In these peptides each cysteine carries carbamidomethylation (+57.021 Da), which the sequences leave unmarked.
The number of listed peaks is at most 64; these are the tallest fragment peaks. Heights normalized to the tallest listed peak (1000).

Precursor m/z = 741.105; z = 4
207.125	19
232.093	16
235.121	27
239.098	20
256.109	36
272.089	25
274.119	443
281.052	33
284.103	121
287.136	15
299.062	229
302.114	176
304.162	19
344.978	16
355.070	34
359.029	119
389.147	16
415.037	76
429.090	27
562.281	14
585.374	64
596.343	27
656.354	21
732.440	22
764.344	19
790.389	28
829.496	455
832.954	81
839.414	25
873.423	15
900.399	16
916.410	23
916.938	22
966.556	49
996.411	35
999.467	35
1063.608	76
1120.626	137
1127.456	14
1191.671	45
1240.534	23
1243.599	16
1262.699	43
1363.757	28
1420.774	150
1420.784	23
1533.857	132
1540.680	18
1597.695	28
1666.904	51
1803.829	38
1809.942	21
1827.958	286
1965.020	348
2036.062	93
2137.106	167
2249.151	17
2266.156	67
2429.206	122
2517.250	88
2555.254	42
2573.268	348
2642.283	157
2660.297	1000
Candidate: DWSGSYETAHYMLGTAAGPHPFPTIVR
Confidence: high
Other possibilities: none close
Mods: none; Calculated monoisotopic mass: 2960.3916 Da; Cleavages seen: 21 of 26; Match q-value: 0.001; Order not shown by the fragments: D1-W2, P23-R27
Fragment matches:
207.125	19 <internal PH-28>
232.093	16 <internal SGS>
235.121	27 <internal PH>
239.098	20 <none>
256.109	36 <none>
272.089	25 <none>
274.119	443 <a2>
281.052	33 <none>
284.103	121 <b2-18>
287.136	15 <none>
299.062	229 <none>
302.114	176 <b2>
304.162	19 <none>
344.978	16 <none>
355.070	34 <none>
359.029	119 <none>
389.147	16 <b3>
415.037	76 <none>
429.090	27 <none>
562.281	14 <none>
585.374	64 <y5>
596.343	27 <y11^2>
656.354	21 <none>
732.440	22 <y6>
764.344	19 <none>
790.389	28 <none>
829.496	455 <y7>
832.954	81 <y16^2>
839.414	25 <y23^3>
873.423	15 <none>
900.399	16 <none>
916.410	23 <none>
916.938	22 <none>
966.556	49 <y8>
996.411	35 <none>
999.467	35 <none>
1063.608	76 <y9>
1120.626	137 <y10>
1127.456	14 <none>
1191.671	45 <y11>
1240.534	23 <none>
1243.599	16 <none>
1262.699	43 <y12>
1363.757	28 <y13>
1420.774	150 <y14>
1420.784	23 <none>
1533.857	132 <y15>
1540.680	18 <none>
1597.695	28 <none>
1666.904	51 <none>
1803.829	38 <none>
1809.942	21 <y17-18>
1827.958	286 <y17>
1965.020	348 <y18>
2036.062	93 <y19>
2137.106	167 <y20>
2249.151	17 <none>
2266.156	67 <y21>
2429.206	122 <y22>
2517.250	88 <none>
2555.254	42 <y24-18>
2573.268	348 <y24>
2642.283	157 <y25-18>
2660.297	1000 <y25>

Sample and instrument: In terms of species, the sample is from Enterobacter cloacae. Sample conditions: strain: ATCC 23355; material: cell lysate; extract: streptavidin enrichment of click-labelled proteins. Digest: trypsin. The instrument in this experiment was Q Exactive Plus. Peaks come from MaxQuant's processed lists, in which most multiply charged fragments are given as 1+.